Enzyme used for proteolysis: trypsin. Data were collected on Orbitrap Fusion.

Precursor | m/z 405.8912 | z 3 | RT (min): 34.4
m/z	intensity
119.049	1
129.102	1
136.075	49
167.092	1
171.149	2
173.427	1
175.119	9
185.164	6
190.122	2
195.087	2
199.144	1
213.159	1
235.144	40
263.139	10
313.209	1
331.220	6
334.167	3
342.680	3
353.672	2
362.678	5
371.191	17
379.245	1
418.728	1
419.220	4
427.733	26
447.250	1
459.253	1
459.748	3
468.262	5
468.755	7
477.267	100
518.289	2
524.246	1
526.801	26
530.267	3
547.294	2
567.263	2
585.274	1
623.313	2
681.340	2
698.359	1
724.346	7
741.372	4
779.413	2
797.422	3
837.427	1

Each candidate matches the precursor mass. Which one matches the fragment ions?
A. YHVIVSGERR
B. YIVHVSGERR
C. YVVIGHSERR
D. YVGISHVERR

C
For the b and y ions, the match counts are 3 for A, 3 for B, 10 for C and 5 for D.

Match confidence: very high, 99%
Ion assignments:
- y1+ +R, 175.119
- y2+ +R, 331.220
- y4+ +SE, 547.294
- y5++ +H, 342.680
- y6+ +G, 741.372
- y6++, 371.191
- y7++ +I, 427.733
- y8++ +V, 477.267
- y9++ +V, 526.801
- b2+ +YV, 263.139
- y2-H2O+, 313.209
- y4-NH3+, 530.267
- y5-NH3++, 334.167
- y6-NH3+, 724.346
- y6-NH3++, 362.678
- y7-NH3+, 837.427
- y7-H2O++, 418.728
- y7-NH3++, 419.220
- y8-H2O++, 468.262
- y8-NH3++, 468.755
- y9-NH3++, 518.289
- a2+, 235.144
- int GH-CO, 167.092
- int VV-CO, 171.149
- int VI-CO, 185.164
- int GH, 195.087
- int VV, 199.144
- int VI, 213.159
- imm(Y), 136.075